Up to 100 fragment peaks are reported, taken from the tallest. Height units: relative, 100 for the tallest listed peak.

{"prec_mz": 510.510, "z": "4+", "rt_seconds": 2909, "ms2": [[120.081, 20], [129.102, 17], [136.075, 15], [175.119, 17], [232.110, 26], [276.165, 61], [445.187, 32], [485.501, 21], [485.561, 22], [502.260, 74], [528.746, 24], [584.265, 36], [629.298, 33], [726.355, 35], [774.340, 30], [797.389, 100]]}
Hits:
* VC[Carbamidomethyl]NALALLQC[Carbamidomethyl]VASHPETR (prob. 90%)
Mods: carbamidomethylation on C2 and carbamidomethylation on C10; Elemental formula: C85H143N27O27S2; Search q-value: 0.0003; Source protein: CCR4-NOT transcription complex subunit 9 (CNOT9, Q92600); Protein's organism: Homo sapiens; Measured neutral mass: 2038.011 Da; Residues whose order the peaks leave open: V1-A4, L5-A6, L7-Q9, C10-V11, S13-H14, P15-E16
Peak identities: 175.119 is y1; 232.110 is a2; 276.165 is y2; 445.187 is b4; 502.260 is y4; 528.746 is y9²⁺; 584.265 is y10-NH3²⁺; 629.298 is b6; 726.355 is y6; 797.389 is y7

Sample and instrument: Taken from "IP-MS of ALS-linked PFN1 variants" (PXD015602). Organism of origin: Homo sapiens. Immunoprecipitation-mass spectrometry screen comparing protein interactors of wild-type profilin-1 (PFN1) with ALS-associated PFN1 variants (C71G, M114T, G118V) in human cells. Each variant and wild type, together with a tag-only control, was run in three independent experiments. Sample details: extract: immunoprecipitation of PFN1. The protease here was trypsin. The instrument was Q Exactive, and the fragmentation method was HCD.